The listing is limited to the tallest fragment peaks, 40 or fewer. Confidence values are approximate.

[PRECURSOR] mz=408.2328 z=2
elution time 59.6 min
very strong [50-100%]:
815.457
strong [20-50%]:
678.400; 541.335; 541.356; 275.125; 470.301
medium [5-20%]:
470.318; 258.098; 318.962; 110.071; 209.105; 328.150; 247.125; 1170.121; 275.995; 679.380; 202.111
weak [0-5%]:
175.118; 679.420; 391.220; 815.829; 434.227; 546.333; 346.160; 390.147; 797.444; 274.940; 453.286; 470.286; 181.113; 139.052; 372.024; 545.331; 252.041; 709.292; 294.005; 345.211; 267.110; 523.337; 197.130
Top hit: HHAPVVR
Assignment confidence: probable
Error: -6.3 ppm
Intensity explained: 52%
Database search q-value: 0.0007
Source protein: GlutamylGlutaminyl-tRNA synthetase (gltX2, O25360)
Position in protein: 129-135
Species: Helicobacter pylori
Order not shown by the fragments: P4-V6
Matched peaks:
y1+	175.118
y4+	470.301
y6+	678.400
b2+	275.125
b3+	346.160
y4-NH3+	453.286
b3-H2O+	328.150
p+	815.457
imm. H	110.071

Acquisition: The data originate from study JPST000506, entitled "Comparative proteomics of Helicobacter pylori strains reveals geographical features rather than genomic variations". Sample conditions: organism: Helicobacter pylori. Peptides were produced with trypsin as the protease.